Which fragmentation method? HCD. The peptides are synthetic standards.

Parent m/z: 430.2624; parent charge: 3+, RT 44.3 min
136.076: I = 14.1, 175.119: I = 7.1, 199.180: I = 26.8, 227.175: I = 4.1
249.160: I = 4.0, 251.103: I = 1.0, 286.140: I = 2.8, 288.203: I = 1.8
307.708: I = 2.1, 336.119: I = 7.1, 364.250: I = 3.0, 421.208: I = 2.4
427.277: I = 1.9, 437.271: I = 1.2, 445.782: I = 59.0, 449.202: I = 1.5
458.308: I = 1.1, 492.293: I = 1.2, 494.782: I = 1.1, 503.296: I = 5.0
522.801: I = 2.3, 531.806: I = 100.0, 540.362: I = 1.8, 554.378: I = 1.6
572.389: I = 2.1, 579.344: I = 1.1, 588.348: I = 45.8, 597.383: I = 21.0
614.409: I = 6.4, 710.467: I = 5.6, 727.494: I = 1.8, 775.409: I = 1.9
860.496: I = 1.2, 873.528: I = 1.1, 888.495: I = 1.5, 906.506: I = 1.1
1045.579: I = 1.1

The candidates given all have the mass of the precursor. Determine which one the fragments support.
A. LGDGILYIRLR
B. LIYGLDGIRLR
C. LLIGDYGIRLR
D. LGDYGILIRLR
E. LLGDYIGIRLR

E, sequence LLGDYIGIRLR.

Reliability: 0.99
Annotation: [(531.806, "y9++"), (445.782, "y7++"), (588.348, "y10++"), (199.180, "a2"), (597.383, "y5-NH3"), (136.076, "Y immonium"), (175.119, "y1"), (336.119, "int GDY"), (614.409, "y5"), (710.467, "y6-NH3"), (503.296, "y8++"), (227.175, "b2"), (364.250, "y6++"), (286.140, "int LGD"), (522.801, "y9-H2O++"), (307.708, "y5++"), (427.277, "y3-NH3"), (727.494, "y6"), (540.362, "y4-NH3"), (288.203, "y2"), (449.202, "int LGDY"), (437.271, "y7-NH3++"), (1045.579, "y9-NH3"), (579.344, "y10-H2O++"), (873.528, "y7-NH3"), (494.782, "y8-NH3++")]